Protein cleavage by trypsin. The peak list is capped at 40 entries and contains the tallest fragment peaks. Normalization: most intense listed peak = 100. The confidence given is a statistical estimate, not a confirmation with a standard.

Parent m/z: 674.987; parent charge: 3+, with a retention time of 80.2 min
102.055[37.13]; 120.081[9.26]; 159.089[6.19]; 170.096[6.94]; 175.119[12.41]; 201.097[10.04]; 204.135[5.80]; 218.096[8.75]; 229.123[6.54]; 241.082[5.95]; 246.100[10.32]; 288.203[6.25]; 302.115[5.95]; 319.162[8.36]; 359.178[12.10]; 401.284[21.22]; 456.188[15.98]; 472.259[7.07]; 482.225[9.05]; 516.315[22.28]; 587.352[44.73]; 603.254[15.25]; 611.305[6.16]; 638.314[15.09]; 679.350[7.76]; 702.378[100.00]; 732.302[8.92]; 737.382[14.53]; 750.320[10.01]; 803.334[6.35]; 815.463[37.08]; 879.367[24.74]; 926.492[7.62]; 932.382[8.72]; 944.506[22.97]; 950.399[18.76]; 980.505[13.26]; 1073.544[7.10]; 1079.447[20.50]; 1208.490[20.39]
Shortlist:
* FPGWDFEAEELDADLLR (0.98)
Calculated mass: 2021.9371 Da; Share of listed intensity explained: 74%; Bonds covered: 12 of 16; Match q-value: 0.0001; Neutral mass: 2021.939 Da; Residues the ladder does not order: F1-D5
Peaks accounted for:
y6: 702.378
y5: 587.352
imm E: 102.055
y7: 815.463
b7: 879.367
y8: 944.506
y4: 516.315
y3: 401.284
b9: 1079.447
b10: 1208.490
b8: 950.399
int PGWD: 456.188
b5: 603.254
y1: 175.119
b6: 750.320
imm F: 120.081
int PGWDFE: 732.302
y8-18: 926.492
y9: 1073.544
y2: 288.203
imm W: 159.089
int WD: 302.115